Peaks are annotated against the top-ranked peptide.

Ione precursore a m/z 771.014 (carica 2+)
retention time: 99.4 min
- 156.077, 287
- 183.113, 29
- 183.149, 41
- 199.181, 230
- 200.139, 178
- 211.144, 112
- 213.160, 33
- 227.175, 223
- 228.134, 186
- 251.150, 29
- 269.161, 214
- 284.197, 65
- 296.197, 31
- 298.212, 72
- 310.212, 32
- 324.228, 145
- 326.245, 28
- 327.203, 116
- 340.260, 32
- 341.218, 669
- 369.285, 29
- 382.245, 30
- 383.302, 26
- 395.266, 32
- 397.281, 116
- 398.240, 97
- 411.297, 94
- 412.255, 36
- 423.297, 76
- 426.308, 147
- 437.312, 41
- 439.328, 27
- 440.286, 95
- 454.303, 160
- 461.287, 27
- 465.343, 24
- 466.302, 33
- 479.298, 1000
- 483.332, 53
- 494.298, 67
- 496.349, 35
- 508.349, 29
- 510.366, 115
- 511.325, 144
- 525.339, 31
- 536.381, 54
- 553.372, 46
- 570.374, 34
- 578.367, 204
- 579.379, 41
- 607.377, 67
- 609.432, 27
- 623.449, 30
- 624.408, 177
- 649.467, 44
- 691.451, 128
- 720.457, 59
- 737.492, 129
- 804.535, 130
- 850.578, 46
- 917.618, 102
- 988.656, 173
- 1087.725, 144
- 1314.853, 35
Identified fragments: 156.077: y1, 183.149: int. PL-CO, 199.181: a2, 200.139: int. IN-CO, 211.144: int. PL, 213.160: int. IV, 227.175: b2, 228.134: int. IN, 251.150: y2-H2O, 269.161: y2, 284.197: int. IVA, 298.212: int. ALL, 310.212: int. IVP, 324.228: int. PLL, 326.245: int. LIV, 327.203: int. NIV, 340.260: int. LLI, 341.218: b3, 382.245: y3, 397.281: int. IVAL, 398.240: int. NIVA, 411.297: int. ALLI, 423.297: int. LIVP, 426.308: a4, 439.328: int. LLIV, 440.286: int. INIV, 454.303: b4, 461.287: y4-H2O, 479.298: y4, 553.372: b5, 578.367: y5, 607.377: b6-NH3, 624.408: b6, 691.451: y6, 737.492: b7, 804.535: y7, 850.578: b8, 917.618: y8, 988.656: y9, 1087.725: y10, 1314.853: y12
Best hit: IINIVALLIVPLLH
Match probability: 99%
Next best: none close
Modifications: none | Calculated monoisotopic mass: 1540.0116 Da | Share of listed intensity explained: 85% | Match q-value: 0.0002 | Species: Candidatus Thiodictyon | Observed mass: 1540.013 Da | Order not shown by the fragments: none

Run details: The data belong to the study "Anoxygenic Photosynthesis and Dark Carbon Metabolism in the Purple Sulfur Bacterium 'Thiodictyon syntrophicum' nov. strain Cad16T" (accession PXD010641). Organism of origin: Candidatus Thiodictyon syntrophicum str. Cad16. Sample conditions: strain: Cad16T; genome: GCA_002813775.1; material: cells from in situ dialysis bag culture; medium: autotrophic Pfennig's medium II; setting: Lake Cadagno chemocline, in situ. Proteins were digested with trypsin. The mass spectrometer used was Q Exactive, with HCD as the fragmentation method.